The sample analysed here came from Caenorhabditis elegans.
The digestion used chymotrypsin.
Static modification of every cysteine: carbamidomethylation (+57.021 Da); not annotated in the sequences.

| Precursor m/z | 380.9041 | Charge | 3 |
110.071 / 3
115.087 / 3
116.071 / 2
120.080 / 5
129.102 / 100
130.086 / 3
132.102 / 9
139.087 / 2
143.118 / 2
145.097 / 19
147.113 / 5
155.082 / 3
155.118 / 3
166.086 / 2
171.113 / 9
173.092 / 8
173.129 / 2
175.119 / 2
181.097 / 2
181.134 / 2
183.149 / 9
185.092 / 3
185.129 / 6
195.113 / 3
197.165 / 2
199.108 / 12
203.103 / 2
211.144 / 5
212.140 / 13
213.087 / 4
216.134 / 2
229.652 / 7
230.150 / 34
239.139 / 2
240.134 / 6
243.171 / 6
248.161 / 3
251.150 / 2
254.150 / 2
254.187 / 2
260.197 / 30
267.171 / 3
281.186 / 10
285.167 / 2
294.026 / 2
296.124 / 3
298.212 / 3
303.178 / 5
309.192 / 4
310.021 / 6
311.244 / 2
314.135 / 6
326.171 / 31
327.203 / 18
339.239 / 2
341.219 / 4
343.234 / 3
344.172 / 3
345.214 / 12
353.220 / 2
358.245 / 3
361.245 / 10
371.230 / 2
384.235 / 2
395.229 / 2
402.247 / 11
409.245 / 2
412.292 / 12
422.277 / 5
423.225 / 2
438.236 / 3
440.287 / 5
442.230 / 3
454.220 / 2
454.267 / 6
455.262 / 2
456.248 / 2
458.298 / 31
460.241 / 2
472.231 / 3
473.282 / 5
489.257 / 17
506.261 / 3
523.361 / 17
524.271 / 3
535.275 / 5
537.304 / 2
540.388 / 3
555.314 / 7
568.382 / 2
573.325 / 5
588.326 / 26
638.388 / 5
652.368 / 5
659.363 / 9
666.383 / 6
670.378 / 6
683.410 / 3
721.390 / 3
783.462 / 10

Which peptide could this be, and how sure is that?
KTKPLDPTKL, 99%

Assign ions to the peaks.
{"y1": 132.102, "b3-17^2": 171.113, "b2-18": 212.140, "y4^2": 229.652, "b2": 230.150, "y2-17": 243.171, "y2": 260.197, "internal-DPT-18": 296.124, "internal-TKP-18": 309.192, "internal-DPT": 314.135, "internal-PLD": 326.171, "internal-TKP": 327.203, "internal-KPL": 339.239, "b3-17": 341.219, "y3-18": 343.234, "b3": 358.245, "y3": 361.245, "internal-PLDP": 423.225, "y4-18": 440.287, "internal-DPTK": 442.230, "internal-KPLD": 454.267, "y4": 458.298, "internal-PLDPT": 524.271, "a5": 540.388, "y5-18": 555.314, "b5": 568.382, "y5": 573.325, "internal-PLDPTK": 652.368, "b6-17": 666.383, "b6": 683.410, "y7": 783.462}

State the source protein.
Branched-chain-amino-acid aminotransferase, cytosolic (bcat-1, P54688), residues 61 to 70.

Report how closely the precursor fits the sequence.
Theory gives m/z 380.9044; the error is then -0.8 ppm.